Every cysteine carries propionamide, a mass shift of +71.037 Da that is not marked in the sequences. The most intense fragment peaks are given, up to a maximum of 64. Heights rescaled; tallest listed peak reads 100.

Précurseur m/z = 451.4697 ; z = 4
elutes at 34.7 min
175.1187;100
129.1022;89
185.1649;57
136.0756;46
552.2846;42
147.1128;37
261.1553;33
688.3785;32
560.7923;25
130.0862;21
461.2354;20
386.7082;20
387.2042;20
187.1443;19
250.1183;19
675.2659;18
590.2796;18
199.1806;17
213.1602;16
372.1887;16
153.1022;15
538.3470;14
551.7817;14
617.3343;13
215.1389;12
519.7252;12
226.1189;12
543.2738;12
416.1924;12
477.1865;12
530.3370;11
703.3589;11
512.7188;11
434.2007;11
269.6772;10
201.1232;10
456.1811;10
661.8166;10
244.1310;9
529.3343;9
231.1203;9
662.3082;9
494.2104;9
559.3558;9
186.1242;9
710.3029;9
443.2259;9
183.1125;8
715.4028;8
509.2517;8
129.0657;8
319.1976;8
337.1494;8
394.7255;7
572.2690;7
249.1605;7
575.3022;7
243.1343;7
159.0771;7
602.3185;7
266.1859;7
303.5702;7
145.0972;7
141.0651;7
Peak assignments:
m/z 129.10: y(1)-H2O
m/z 136.08: imm. Y
m/z 147.11: y(1)
m/z 261.16: y(2)
m/z 130.09: y(1)-NH3
m/z 461.24: y(4)
m/z 250.12: a(2)
m/z 590.28: y(5)
m/z 372.19: y(3)-H2O
m/z 703.36: y(6)
m/z 661.82: y(11)-H2O^2
m/z 244.13: y(2)-NH3
m/z 231.12: y(4)^2
m/z 662.31: y(11)-NH3^2
m/z 494.21: b(8)^2
m/z 443.23: y(4)-H2O
m/z 509.25: y(13)^3
m/z 572.27: y(5)-H2O
Call: NYGKEEEHILEAENK - 99%
PTMs: none; Molecular formula: C77H119N21O29; Calculated monoisotopic mass: 1801.8483 Da; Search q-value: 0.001; From protein: B-cell receptor-associated protein 29 (BCAP29, Q32KL9); Precursor neutral mass: 1801.850 Da; Order not fixed by the main ion series: N1-Y2, G3-H8, A12-E13

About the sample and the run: The sample was prepared from Bos taurus. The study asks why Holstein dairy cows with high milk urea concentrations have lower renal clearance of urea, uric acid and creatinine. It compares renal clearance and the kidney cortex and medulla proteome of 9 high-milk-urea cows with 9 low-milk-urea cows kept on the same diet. Sample details: strain: German Holstein; material: kidney cortex and medulla; medium: total mixed ration, 15% crude protein. Protein cleavage by trypsin. The mass spectrometer was Q Exactive HF.